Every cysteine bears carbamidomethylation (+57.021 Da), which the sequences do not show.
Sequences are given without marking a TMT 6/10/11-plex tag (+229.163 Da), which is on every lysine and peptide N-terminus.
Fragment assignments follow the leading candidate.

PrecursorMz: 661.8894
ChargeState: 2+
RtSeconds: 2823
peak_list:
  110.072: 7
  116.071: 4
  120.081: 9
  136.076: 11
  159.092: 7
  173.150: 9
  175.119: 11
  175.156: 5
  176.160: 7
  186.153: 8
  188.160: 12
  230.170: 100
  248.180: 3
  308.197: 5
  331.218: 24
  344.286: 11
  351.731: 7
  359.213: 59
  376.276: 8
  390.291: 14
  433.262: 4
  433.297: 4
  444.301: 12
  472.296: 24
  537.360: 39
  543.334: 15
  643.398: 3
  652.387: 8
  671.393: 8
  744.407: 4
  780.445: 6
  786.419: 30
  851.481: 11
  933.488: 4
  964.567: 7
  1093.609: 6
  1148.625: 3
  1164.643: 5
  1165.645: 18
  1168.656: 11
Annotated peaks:
| m/z | ion |
|---|---|
| 376.276 | y1 +K |
| 652.387 | y3 +EF |
| 780.445 | y4 +Q |
| 851.481 | y5 +A |
| 964.567 | y6 +I |
| 359.213 | b1 +E |
| 472.296 | b2 +I |
| 543.334 | b3 +A |
| 671.393 | b4 +Q |
| 331.218 | a1 |
| 444.301 | a2 |
| 643.398 | a4 |
| 120.081 | F immonium |
| 230.170 | intact tag |
Candidates:
- EIAQEFK 98%
Elemental formula: C55[13C]8H101N11[15N]2O17
Monoisotopic mass: 1321.7647 Da
Cleavages seen: 5 of 6
Organism: Homo sapiens
Observed mass: 1321.764 Da

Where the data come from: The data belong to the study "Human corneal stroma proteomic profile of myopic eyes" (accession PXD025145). Biological source: Homo sapiens. Cross-sectional case-control study comparing the corneal stroma proteome of eyes with low versus high myopia, using lenticules removed during small incision lenticule extraction surgery. Nine eyes per group were pooled into three mixtures per group, labelled with TMT and analysed together in one multiplex split into fractions; key proteins were validated by PRM. Sample details: run type: fraction series; material: corneal stroma tissue (surgical lenticule); clinical group: myopia; tmt channels: low myopia (3 pools) and high myopia (3 pools); fraction: fraction 5. The peptides result from digestion with trypsin. The instrument was Q Exactive, and the fragmentation method was HCD.